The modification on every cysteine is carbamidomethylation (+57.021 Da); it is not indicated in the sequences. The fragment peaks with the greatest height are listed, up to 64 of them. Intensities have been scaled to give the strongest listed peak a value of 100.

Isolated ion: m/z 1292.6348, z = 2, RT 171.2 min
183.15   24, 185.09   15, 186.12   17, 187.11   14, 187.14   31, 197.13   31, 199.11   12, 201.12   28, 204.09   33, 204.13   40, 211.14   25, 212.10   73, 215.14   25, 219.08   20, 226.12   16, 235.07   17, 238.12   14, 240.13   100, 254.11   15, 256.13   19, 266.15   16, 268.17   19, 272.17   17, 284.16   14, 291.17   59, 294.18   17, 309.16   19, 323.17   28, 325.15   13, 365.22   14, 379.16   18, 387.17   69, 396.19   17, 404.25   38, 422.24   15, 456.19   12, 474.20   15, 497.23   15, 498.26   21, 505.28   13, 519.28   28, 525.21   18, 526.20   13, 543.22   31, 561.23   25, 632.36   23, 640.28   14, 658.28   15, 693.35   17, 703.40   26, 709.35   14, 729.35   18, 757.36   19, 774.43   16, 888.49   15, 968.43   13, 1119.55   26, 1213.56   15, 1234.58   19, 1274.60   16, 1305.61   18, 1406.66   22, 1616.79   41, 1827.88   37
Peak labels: 204.13 -> y2 +GK | 291.17 -> y3 +S | 404.25 -> y4 +L | 519.28 -> y5 +D | 632.36 -> y6 +L | 703.40 -> y7 +A | 774.43 -> y8 +A | 888.49 -> y9 +N | 1119.55 -> y11 +AC | 1234.58 -> y12 +D | 1305.61 -> y13 +A | 1406.66 -> y14 +T | 1616.79 -> y16 +PL | 1827.88 -> y18 +PN | 240.13 -> b3 +PAA | 387.17 -> b4 +M(+15.99) | 474.20 -> b5 +S | 561.23 -> b6 +S | 658.28 -> b7 +P | 757.36 -> b8 +V | 968.43 -> b10 +PN | 186.12 -> y2-H2O | 187.11 -> y2-NH3 | 323.17 -> b4-CH4SO | 456.19 -> b5-H2O | 497.23 -> b6-CH4SO | 543.22 -> b6-H2O | 640.28 -> b7-H2O | 693.35 -> b8-CH4SO | 183.15 -> internal PL-CO | 185.09 -> internal SP | 187.14 -> internal LT-CO | 197.13 -> internal PV | 201.12 -> internal LS | 211.14 -> internal PL | 212.10 -> internal PN | 215.14 -> internal LT | 219.08 -> internal AM(+15.99) | 235.07 -> internal M(+15.99)S | 266.15 -> internal SPV-H2O | 284.16 -> internal SPV | 294.18 -> internal PVP | 309.16 -> internal PNP | 422.24 -> internal PNPL | 498.26 -> internal PLTAD | 505.28 -> internal PVPNP
Best hit: PAAM(+15.99)SSPVPNPLTADACNAALDLSGK (high)
Molecular formula: C108H178N30O39S2; Theoretical neutral mass: 2583.2309 Da; Error: +9.3 ppm; Explained intensity: 80%; Cleavages seen: 19 of 25; Observed mass: 2583.255 Da; Termini: one end was not made by the enzyme; Residues the ladder does not order: P1-A3, P9-N10, P11-L12, A16-C17, G25-K26

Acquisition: This one is from Chlamydomonas reinhardtii. The sample: strain: M32; genotype: wild type; material: isolated cilia. The protease here was trypsin. How were the spectra acquired? On Q Exactive HF, using HCD.